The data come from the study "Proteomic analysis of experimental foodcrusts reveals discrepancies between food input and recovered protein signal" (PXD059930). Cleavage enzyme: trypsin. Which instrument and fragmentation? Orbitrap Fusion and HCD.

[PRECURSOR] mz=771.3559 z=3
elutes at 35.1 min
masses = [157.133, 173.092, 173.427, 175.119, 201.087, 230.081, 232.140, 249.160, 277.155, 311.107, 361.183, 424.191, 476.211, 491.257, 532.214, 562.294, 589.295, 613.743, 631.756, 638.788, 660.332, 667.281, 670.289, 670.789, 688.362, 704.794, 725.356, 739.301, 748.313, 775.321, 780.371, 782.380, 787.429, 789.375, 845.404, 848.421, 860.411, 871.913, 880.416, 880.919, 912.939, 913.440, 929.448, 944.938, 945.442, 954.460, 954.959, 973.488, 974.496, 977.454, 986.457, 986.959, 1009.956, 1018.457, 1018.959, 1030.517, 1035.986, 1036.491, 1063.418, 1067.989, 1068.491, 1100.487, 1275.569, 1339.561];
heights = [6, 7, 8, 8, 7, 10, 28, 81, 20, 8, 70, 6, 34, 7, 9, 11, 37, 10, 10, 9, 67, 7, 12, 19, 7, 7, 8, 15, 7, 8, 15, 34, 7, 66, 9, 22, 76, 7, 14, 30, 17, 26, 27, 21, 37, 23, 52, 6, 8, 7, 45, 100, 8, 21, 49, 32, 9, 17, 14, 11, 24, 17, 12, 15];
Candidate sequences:
1. LYM(ox)EARPM(ox)EEGLAEAIDEGR: near certain
Elemental formula: C96H154N26O36S2
Theoretical neutral mass: 2311.0460 Da
Backbone bonds with an ion: 14 of 19
Order taken from the database: L1-Y2, A5-R6, P7-E10
Assigned peaks: y1 (175.119), y2 (232.140), y3 (361.183), y4 (476.211), y5 (589.295), y6 (660.332), y7 (789.375), y8 (860.411), y9 (973.488), y10 (1030.517), y16(2+) (880.416), y17(2+) (944.938), y18(2+) (1018.457), b2 (277.155), b3 (424.191), b6 (780.371), b11 (1339.561), b11(2+) (670.289), y16-CH4SO(2+) (848.421), y16-NH3(2+) (871.913), y17-CH4SO(2+) (912.939), y18-CH4SO(2+) (986.457), b11-CH4SO (1275.569), a2 (249.160), EA-CO internal (173.092), EA internal (201.087), YM(ox) internal (311.107), b11(2+) iso1 (670.789), y16(2+) iso1 (880.919), y17-CH4SO(2+) iso1 (913.440), y17(2+) iso1 (945.442), y18-CH4SO(2+) iso1 (986.959), y18(2+) iso1 (1018.959)